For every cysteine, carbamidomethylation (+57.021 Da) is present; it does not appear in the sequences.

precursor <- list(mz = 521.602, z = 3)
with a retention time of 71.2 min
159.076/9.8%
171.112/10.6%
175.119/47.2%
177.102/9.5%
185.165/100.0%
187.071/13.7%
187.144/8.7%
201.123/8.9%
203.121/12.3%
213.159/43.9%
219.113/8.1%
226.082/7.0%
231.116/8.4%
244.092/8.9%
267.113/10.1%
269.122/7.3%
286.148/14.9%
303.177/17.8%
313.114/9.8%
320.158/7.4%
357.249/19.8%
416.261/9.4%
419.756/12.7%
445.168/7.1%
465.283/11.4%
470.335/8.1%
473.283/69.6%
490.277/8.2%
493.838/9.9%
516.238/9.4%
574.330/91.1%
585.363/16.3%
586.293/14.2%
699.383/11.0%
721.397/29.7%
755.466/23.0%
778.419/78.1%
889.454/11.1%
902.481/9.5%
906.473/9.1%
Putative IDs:
  LVADGSNQGFTGLQR (99%)
Elemental formula: C66H107N21O23
Monoisotopic mass: 1561.7849 Da
Share of listed intensity explained: 69%
Backbone bonds with an ion: 9 of 14
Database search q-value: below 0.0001
Species: Ruegeria pomeroyi
Observed mass: 1561.784 Da
Explained peaks: 185.165 a2 | 574.330 y5 | 778.419 y7 | 473.283 y4 | 175.119 y1 | 213.159 b2 | 721.397 y6 | 303.177 y2 | 286.148 y2-NH3 | 187.071 internal-AD | 889.454 y8-NH3 | 171.112 internal-VA | 159.076 internal-TG | 416.261 y3 | 906.473 y8 | 244.092 internal-ADG

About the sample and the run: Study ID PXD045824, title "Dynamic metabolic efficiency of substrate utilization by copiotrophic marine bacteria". Species listed for the study: Alteromonas macleodii and Ruegeria pomeroyi DSS-3. Sample details: strain: DSS-3; material: cells; medium: acetate. The enzyme used for digestion was trypsin. The instrument in this experiment was Orbitrap Fusion.